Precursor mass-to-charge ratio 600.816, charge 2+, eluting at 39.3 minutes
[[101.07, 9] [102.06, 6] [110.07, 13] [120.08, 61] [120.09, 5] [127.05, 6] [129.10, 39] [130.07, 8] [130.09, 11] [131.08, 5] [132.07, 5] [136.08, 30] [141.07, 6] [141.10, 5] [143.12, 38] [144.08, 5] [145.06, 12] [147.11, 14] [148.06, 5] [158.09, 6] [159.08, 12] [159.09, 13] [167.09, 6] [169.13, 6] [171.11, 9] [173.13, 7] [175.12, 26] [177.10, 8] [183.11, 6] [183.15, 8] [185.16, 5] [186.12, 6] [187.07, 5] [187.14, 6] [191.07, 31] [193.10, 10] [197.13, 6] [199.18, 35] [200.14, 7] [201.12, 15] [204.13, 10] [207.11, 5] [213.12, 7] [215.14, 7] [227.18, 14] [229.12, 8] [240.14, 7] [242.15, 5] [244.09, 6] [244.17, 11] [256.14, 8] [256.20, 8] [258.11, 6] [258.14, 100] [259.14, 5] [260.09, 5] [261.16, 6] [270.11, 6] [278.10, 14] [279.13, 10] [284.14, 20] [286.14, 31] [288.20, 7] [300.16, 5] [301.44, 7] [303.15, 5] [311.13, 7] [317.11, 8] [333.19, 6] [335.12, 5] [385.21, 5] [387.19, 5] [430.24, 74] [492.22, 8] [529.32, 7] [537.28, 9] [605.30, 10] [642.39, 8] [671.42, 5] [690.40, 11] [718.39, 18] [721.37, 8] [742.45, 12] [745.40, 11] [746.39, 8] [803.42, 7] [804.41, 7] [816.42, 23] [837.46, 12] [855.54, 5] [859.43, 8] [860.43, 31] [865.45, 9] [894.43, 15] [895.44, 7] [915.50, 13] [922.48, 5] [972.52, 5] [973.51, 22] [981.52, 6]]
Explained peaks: 102.06 is immonium E | 129.10 is y1-H2O | 130.09 is y1-NH3 | 145.06 is a1 | 147.11 is y1 | 159.09 is immonium W | 258.14 is a2 | 286.14 is b2 | 333.19 is y2 | 385.21 is b3 | 387.19 is int. VASE | 430.24 is y3 | 529.32 is y4 | 816.42 is y7 | 915.50 is y8
Suggested sequence: D[Carbamidomethyl]LVASEVPWK - 35% or [Carbamidomethyl]-DLVASEVPWK - 35%

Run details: Species of origin: Equus caballus. Experimental condition: material: embryo (conceptus). Digestion was done with trypsin. Instrument used: Q Exactive HF. Fragmentation used: HCD.